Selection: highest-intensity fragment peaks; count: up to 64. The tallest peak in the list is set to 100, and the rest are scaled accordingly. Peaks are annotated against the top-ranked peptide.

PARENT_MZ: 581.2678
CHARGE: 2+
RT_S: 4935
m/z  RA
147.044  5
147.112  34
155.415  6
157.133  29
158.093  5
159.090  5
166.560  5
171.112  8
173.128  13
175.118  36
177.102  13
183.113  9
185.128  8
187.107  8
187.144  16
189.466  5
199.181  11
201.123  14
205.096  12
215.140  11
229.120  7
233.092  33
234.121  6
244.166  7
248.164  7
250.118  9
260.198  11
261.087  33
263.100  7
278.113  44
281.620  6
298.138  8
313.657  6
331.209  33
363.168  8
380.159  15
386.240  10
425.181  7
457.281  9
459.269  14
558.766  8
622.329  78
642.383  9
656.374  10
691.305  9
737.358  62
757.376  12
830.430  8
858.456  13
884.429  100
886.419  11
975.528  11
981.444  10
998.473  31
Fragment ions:
175.12 y1 +R
331.21 y3 +GV
459.27 y4 +Q
622.33 y5 +Y
737.36 y6 +D
884.43 y7 +F
998.47 y8 +N
278.11 b2 +YN
425.18 b3 +F
158.09 y1-NH3
981.44 y8-NH3
261.09 b2-NH3
250.12 a2
Best hit: YNFDYQGVR
Confidence: 0.99
Monoisotopic mass: 1160.5251 Da; Bonds covered: 7 of 8; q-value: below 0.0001; Source protein: POTRA domain-containing protein (B9G79_06795, A0A1Z3N756); Residues the ladder does not order: G7-V8

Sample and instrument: Conditions of this sample: organism: Bdellovibrio bacteriovorus; material: cells; extract: whole cell extract; method: Q Exactive, HCD, 120 min gradient. The protein sample was treated with trypsin for digestion. Dissociation method: HCD.